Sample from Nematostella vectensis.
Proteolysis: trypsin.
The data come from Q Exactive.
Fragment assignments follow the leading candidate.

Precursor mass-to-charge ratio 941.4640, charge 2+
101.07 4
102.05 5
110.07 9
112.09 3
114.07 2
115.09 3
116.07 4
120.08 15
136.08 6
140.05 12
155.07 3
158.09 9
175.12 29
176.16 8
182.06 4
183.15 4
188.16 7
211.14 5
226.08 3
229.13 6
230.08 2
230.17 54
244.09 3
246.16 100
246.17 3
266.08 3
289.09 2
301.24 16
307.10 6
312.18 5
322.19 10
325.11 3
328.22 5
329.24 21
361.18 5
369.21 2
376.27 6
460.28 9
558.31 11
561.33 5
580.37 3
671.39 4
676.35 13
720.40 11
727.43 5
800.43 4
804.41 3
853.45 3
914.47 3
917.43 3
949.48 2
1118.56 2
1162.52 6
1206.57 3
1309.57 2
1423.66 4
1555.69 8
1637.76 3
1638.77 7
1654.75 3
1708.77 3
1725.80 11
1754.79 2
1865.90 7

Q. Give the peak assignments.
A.
y1 +R: 175.12
y2 +A: 246.16
y3 +D: 361.18
y6 +FLV: 720.40
y8 +ND: 949.48
y10 +QE: 1206.57
b1 +[+229.1629]-V: 329.24
b2 +M: 460.28
b3 +T: 561.33
b4 +N[+0.9840]: 676.35
b5 +Q: 804.41
b8 +END: 1162.52
y1-17: 158.09
y2-17: 229.13
a1: 301.24
internal ND: 230.08
internal N[+0.9840]Q: 244.09
immonium Q: 101.07
immonium E: 102.05
immonium R-17: 112.09
immonium F: 120.08
cleaved tag: 230.17

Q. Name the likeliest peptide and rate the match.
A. [+229.1629]-VMTN[+0.9840]QENDFLVDAR - firm